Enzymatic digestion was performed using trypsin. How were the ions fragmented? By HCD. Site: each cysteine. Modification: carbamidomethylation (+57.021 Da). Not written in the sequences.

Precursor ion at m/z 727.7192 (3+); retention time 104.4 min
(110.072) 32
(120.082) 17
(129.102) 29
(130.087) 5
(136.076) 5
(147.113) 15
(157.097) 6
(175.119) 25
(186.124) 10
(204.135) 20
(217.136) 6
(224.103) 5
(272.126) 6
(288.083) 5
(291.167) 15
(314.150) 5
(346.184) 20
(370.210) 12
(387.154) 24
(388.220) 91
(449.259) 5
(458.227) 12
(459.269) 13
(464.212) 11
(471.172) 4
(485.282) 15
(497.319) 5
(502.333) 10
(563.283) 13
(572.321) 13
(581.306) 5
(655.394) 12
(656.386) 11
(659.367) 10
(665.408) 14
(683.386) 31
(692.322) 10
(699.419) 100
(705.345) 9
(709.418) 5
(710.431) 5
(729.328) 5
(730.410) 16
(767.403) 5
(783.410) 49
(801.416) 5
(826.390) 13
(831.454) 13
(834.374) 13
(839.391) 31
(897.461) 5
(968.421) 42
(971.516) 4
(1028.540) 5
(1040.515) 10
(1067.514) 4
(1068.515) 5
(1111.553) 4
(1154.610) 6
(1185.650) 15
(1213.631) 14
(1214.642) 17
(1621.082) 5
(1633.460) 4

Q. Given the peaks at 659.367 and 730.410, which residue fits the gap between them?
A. Taking the difference yields 71.043, in agreement with alanine (A), residue mass 71.037.

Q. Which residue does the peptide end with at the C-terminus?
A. K, lysine.

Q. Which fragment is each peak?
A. y1 +K at 147.11, y2 +G at 204.14, y3 +S at 291.17, y4 +P at 388.22, y7 +TAV at 659.37, y8 +A at 730.41, y9 +T at 831.45, y12 +SVH at 1154.61, b5 at 485.28, b6 +S at 572.32, b8 +PN at 783.41, b12 at 1213.63, b18^2 at 897.46, y1-H2O at 129.10, y1-NH3 at 130.09, y2-H2O at 186.12, y4-H2O at 370.21, imm H at 110.07, imm F at 120.08, b12 13C at 1214.64

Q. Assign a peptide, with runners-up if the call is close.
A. RSIGASPNPFSVHTATAVPSGK [high]

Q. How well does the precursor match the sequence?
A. Theoretical m/z = 727.7185, thus error = +0.9 ppm.

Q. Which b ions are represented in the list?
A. b5, b6, b8, b12 and b18.

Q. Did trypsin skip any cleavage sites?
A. Yes, 1: after R1.